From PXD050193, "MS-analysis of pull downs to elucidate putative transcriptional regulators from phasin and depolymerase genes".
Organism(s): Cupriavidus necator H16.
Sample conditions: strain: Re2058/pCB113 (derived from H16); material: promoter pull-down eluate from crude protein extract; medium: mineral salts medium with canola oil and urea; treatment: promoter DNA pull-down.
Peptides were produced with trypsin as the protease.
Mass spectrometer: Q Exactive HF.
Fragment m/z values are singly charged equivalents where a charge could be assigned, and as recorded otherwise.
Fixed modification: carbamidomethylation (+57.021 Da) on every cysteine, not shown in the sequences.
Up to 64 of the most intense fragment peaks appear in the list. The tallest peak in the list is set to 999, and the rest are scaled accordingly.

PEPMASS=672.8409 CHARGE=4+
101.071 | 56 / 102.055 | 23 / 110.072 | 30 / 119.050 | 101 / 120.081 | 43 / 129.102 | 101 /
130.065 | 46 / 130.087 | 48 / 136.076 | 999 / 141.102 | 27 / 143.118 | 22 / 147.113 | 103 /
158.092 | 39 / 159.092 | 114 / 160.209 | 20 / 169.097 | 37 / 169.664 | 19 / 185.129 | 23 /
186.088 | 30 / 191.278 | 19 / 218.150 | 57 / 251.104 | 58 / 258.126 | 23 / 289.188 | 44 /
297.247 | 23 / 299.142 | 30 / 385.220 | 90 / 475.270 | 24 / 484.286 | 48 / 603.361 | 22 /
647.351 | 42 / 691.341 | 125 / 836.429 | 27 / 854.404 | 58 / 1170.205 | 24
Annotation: y1 147.11; y2 218.15; y3 289.19; y4 475.27; y6 691.34; y7 854.40; b3 385.22; b4 484.29; b5 647.35; y1-H2O 129.10; y1-NH3 130.09; YS internal 251.10; WA internal 258.13; immonium Q 101.07; immonium E 102.06; immonium Y 136.08; immonium W 159.09
ID: RLDVYSQQTRPLVDYYSEWAAK, probability 0.90
Elemental formula: C122H182N32O37; Calculated monoisotopic mass: 2687.3344 Da; Error: +0.0 ppm; Explained intensity: 78%; Bond coverage: 9 of 21; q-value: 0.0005; Protein match: Adenylate kinase (adk, Q0KE20); Residues: 167-188; Observed mass: 2687.334 Da; Order taken from the database: R1-D3, S6-Y15, S17-E18